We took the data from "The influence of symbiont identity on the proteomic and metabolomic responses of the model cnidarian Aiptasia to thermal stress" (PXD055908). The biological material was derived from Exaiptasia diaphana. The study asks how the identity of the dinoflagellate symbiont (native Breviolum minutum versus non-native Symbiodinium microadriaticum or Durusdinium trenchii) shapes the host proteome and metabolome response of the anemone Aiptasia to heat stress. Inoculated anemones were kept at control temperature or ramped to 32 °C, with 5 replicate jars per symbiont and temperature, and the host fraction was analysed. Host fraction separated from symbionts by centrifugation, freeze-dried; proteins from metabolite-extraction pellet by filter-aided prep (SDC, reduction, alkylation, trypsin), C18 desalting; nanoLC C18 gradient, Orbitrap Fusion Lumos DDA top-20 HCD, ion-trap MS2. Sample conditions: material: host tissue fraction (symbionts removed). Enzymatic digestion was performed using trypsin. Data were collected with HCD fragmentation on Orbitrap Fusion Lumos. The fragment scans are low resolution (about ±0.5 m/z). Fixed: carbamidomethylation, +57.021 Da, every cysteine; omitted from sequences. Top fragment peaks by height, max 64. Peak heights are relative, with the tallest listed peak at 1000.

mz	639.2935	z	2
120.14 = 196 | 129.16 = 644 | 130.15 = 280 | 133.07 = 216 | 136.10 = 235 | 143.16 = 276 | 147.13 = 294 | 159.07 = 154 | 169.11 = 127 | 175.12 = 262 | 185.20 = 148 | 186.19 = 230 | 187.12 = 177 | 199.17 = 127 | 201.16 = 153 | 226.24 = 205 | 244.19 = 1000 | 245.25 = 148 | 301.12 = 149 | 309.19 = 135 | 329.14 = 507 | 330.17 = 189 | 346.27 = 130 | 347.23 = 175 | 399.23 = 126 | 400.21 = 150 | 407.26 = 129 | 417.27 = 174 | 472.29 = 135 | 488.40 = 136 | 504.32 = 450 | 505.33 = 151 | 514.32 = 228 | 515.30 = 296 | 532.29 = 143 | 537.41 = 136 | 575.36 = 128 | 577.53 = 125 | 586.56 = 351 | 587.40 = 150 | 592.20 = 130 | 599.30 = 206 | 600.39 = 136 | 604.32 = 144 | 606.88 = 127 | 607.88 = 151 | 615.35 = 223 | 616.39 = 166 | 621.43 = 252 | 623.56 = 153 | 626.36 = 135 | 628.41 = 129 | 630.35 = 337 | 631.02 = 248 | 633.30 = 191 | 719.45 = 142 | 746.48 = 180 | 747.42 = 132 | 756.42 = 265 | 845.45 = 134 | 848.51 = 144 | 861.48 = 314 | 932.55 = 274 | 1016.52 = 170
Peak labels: 147.13 y1, 244.19 y2, 407.26 y3, 504.32 y4, 633.30 y5, 746.48 y6, 861.48 y7, 932.55 y8, 575.36 y10++, 186.19 b2, 346.27 b3, 417.27 b4, 532.29 b5, 129.16 y1-H2O, 226.24 y2-H2O, 615.35 y5-H2O, 169.11 b2-NH3, 329.14 b3-NH3, 399.23 b4-H2O, 400.21 b4-NH3, 756.42 b7-H2O, 1016.52 b9-H2O, 630.35 precursor-H2O++, 136.10 Imm-Y, 505.33 y4 isotope
Candidates, best first:
1) QGCADIEPYPK (very strong)
PTMs: only the fixed ones
Mass error: -2.6 ppm
Intensity explained: 50%
Bonds covered: 10 of 10
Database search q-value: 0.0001
From protein: Superoxide dismutase copper/zinc binding domain-containing protein (A0A913X8X9)
Residues: 666-676
Order taken from the database: none